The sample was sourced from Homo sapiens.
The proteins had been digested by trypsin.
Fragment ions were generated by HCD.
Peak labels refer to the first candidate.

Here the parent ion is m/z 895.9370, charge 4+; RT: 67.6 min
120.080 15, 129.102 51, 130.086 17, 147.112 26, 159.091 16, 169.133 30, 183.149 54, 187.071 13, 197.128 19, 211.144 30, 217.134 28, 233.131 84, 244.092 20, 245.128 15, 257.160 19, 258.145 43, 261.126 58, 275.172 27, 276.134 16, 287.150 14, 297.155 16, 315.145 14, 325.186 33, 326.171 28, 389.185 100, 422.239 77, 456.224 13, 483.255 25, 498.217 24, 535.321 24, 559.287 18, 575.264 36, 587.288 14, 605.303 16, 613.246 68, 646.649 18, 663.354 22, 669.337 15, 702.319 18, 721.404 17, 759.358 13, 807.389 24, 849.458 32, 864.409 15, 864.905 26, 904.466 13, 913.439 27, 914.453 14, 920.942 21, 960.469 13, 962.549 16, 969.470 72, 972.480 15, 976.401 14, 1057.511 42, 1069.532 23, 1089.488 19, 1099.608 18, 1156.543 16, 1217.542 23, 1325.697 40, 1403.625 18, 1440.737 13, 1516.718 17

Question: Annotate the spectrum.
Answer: 120.08 is imm. F | 129.10 is y1-H2O | 130.09 is y1-NH3 | 147.11 is y1 | 159.09 is imm. W | 183.15 is internal PL-CO | 187.07 is internal GE | 197.13 is b2-CH4SO | 211.14 is internal PL | 217.13 is internal PF-CO | 233.13 is a2 | 244.09 is internal GEG | 245.13 is internal PF | 257.16 is y2-H2O | 258.15 is y2-NH3 | 261.13 is b2 | 275.17 is y2 | 276.13 is internal FQ | 287.15 is internal QW-CO | 315.15 is internal QW | 325.19 is b3-CH4SO | 326.17 is internal PLD | 389.19 is b3 | 422.24 is y3 | 456.22 is b7-H2O^2+ | 483.26 is internal PKEQ | 498.22 is internal PLDGD | 535.32 is y4 | 575.26 is b4 | 605.30 is internal PEHIQ | 613.25 is internal PLDGDD | 646.65 is y16^3+ | 663.35 is y10^2+ | 721.40 is y5 | 849.46 is y6 | 864.41 is y14^2+ | 864.91 is y14^2+ iso1 | 920.94 is y15^2+ | 960.47 is y16-H2O^2+ | 962.55 is y7 | 969.47 is y16^2+ | 1057.51 is b8 | 1099.61 is y8 | 1325.70 is y10 | 1440.74 is y11

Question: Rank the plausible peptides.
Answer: {"M(+15.99)LQWPKEQPFGEGVPLDGDDPEHIQWIFQK": "99%"}

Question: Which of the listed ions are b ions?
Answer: b2, b3, b4 and b8.

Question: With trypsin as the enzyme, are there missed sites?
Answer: 1 skipped, after K6.